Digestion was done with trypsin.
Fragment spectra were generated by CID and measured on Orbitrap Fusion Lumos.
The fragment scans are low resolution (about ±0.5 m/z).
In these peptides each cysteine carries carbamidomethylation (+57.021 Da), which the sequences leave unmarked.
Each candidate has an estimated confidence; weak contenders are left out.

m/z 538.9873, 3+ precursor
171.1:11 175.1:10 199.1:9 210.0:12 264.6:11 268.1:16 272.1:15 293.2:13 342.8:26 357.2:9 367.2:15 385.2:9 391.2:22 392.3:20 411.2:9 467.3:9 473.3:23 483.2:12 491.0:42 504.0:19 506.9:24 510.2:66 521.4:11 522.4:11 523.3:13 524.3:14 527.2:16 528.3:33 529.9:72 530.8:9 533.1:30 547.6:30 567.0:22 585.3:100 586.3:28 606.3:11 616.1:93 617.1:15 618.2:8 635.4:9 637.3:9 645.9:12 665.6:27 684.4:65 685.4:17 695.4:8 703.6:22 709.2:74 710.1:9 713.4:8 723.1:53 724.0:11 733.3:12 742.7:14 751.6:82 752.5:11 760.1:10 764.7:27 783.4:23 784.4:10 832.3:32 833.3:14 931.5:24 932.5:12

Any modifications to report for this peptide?
None to report.

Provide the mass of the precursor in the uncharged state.
1613.940 Da, which is the difference m/z − 1.00728 multiplied by 3.

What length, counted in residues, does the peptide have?
The peptide is 15 residues long.

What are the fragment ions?
y(1)+ +R: 175.1
y(9)++: 491.0
y(10)++ +L: 547.6
y(11)++ +H: 616.1
y(12)++ +V: 665.6
y(13)++ +S: 709.2
b(2)+ +PT: 199.1
b(4)+ +SV: 385.2
b(6)+ +HL: 635.4
b(3)-H2O+: 268.1
a(2)+: 171.1
b(4)-H2O+ or b(7)++: 367.2
p-H2O+++: 533.1

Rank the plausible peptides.
PTSVHLPVTARPALR
ID confidence: 98%

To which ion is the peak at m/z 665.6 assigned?
Assignment for m/z 665.6: y(12)++, i.e. the last 12 residues (VHLPVTARPALR), charge 2+.

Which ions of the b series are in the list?
b2, b4 and b6.

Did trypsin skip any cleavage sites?
No missed sites.